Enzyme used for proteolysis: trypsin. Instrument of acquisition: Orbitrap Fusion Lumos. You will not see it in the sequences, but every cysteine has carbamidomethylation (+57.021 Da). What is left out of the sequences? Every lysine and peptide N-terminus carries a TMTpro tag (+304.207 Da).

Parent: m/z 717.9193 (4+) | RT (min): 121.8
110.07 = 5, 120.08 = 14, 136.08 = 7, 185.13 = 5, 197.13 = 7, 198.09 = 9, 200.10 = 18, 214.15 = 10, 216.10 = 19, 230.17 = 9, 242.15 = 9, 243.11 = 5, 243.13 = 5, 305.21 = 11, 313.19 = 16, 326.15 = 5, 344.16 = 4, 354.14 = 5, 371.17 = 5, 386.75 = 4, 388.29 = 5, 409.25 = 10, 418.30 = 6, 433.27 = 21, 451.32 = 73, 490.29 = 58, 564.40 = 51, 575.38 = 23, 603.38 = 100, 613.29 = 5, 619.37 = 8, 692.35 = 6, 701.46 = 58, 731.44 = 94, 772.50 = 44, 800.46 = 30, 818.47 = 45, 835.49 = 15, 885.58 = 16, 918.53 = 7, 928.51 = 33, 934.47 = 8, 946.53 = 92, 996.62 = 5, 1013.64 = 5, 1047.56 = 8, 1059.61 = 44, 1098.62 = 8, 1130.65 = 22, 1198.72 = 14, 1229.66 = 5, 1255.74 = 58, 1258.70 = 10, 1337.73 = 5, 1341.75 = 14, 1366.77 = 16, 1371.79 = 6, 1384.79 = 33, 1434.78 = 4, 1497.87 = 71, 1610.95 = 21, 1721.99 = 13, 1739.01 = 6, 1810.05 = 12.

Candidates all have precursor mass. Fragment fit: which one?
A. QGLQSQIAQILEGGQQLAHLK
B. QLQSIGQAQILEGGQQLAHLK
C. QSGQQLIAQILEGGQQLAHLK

Answer: A

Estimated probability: 99%
Assigned peaks: imm H at 110.07, internal-IA at 185.13, internal-QS-H2O at 198.09, internal-AQ at 200.10, internal-LQ-CO at 214.15, internal-QS at 216.10, internal-LQ at 242.15, internal-GGQ at 243.11, internal-LE at 243.13, whole tag at 305.21, internal-QIA at 313.19, internal-QSQ-H2O at 326.15, internal-QSQ at 344.16, internal-GGQQ at 371.17, y(4)++ at 386.75, b(1) at 433.27, y(1) at 451.32, b(2) at 490.29, y(2) at 564.40, a(3) at 575.38, b(3) at 603.38, y(3) at 701.46, b(4) at 731.44, y(4) at 772.50, b(5)-H2O at 800.46, b(5) at 818.47, y(5) at 885.58, a(6) at 918.53, b(6)-H2O at 928.51, b(6) at 946.53, y(6)-NH3 at 996.62, y(6) at 1013.64, b(7) at 1059.61, b(8) at 1130.65, y(8) at 1198.72, y(9) at 1255.74, b(9) at 1258.70, y(10)-H2O at 1366.77, b(10) at 1371.79, y(10) at 1384.79, y(11) at 1497.87, y(12) at 1610.95, y(13)-NH3 at 1721.99, y(13) at 1739.01, y(14) at 1810.05